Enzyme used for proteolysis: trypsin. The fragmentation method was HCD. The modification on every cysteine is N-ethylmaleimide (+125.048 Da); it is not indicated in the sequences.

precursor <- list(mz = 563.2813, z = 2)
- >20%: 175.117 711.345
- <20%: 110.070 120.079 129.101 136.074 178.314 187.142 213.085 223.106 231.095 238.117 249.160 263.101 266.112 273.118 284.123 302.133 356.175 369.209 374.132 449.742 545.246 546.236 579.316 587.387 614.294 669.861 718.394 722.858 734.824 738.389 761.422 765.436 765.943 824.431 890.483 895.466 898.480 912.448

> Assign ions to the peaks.
- y(1) +R, 175.117
- y(4) +FYE, 614.294
- y(5) +P, 711.345
- y(5)(2+), 356.175
- y(6) +L, 824.431
- y(7) +A, 895.466
- b(2) +ET, 231.095
- b(3) +A, 302.133
- b(2)-H2O, 213.085
- b(3)-H2O, 284.123
- immonium F, 120.079
- immonium Y, 136.074

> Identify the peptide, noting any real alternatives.
1) ETALPFYER (confidence 99%)

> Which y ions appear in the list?
y1, y4, y5, y6 and y7.

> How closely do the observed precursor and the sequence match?
The mass error is -1.9 ppm, as the calculated m/z is 563.2824.

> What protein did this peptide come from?
BY PROTMAP: gi|342319140|gb|EGU11091.1| putative Clathrin-coated vesicle protein [Rhodotorula glutinis ATCC 204091] (FGENESH: predicted gene_3.5, A0A0K3C9Z6, Rhodotorula toruloides), residues 2435 to 2443 (other genes whose proteins hold it: 3).

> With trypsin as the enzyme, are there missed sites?
No site was missed.